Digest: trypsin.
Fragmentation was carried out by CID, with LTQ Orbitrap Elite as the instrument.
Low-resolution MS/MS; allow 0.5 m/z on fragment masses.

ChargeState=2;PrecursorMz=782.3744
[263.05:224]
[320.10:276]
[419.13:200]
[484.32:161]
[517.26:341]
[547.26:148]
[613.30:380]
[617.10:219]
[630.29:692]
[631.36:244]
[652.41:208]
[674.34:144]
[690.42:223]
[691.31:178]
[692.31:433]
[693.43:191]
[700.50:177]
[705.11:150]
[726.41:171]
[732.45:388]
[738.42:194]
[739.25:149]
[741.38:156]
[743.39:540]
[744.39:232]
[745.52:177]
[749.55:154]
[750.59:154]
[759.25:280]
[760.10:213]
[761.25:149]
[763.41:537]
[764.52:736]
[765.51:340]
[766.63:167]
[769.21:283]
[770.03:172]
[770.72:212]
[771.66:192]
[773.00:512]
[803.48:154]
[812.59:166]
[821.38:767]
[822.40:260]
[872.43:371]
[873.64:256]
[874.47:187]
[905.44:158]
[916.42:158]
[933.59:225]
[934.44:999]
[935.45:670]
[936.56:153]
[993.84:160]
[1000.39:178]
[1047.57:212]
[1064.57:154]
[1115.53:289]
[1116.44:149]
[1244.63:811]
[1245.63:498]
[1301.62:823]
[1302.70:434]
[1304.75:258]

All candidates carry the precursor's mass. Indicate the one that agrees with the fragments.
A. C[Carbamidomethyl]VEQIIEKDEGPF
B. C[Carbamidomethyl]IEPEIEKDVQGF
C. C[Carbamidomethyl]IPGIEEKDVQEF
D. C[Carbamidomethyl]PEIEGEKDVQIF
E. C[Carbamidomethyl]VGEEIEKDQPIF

Candidate A.

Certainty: confident, 99%
Fragment matches:
263.05  y2
320.10  y3
517.26  b4
547.26  y5-NH3
613.30  b5-NH3
630.29  b5
631.36  b5 isotope
674.34  y6-H2O
692.31  y6
693.43  y6 isotope
726.41  b6-NH3
743.39  b6
744.39  b6 isotope
821.38  y7
822.40  y7 isotope
872.43  b7
916.42  y8-H2O
934.44  y8
935.45  y8 isotope
1000.39  b8
1047.57  y9
1115.53  b9
1116.44  b9 isotope
1244.63  b10
1245.63  b10 isotope
1301.62  b11
1302.70  b11 isotope
1304.75  y11